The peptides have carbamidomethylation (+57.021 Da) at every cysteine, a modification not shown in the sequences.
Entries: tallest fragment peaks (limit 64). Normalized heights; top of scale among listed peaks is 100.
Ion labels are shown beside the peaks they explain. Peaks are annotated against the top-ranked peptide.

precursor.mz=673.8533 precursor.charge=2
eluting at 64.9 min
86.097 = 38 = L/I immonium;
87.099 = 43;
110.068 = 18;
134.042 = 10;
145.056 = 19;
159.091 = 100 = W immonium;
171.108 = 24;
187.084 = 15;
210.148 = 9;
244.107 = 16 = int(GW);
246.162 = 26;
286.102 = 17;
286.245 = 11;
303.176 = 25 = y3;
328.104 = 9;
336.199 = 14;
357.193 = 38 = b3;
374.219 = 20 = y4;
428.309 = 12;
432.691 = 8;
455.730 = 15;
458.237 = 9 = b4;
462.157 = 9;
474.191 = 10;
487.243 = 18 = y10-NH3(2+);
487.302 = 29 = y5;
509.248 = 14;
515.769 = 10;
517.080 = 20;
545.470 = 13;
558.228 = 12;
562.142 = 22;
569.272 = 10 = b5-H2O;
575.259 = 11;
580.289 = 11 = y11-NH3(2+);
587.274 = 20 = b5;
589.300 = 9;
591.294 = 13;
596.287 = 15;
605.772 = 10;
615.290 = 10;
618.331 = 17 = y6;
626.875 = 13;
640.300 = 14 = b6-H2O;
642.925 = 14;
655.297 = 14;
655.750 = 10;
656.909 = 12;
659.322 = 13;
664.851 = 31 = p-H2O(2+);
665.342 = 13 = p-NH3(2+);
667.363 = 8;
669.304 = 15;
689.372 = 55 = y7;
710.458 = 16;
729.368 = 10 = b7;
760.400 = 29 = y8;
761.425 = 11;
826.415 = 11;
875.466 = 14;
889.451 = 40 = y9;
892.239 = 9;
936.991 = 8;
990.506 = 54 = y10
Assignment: LGWTEAAMIAGAR [0.90]
Modified residues: none | Share of listed intensity explained: 50% | From protein: Ubiquinone biosynthesis protein (L484_003546, W9RUP4) | Precursor neutral mass: 1345.692 Da | Residues the ladder does not order: L1-W3, G11-R13

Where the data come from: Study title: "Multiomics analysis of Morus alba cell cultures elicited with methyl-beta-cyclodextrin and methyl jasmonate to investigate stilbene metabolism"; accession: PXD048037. Organism(s): Morus alba. Recorded for this sample: material: suspension culture cells; extract: total protein, phenol extraction, tryptic digest. For digestion, trypsin was used. Which instrument and fragmentation? 6550 iFunnel Q-TOF LC/MS and CID.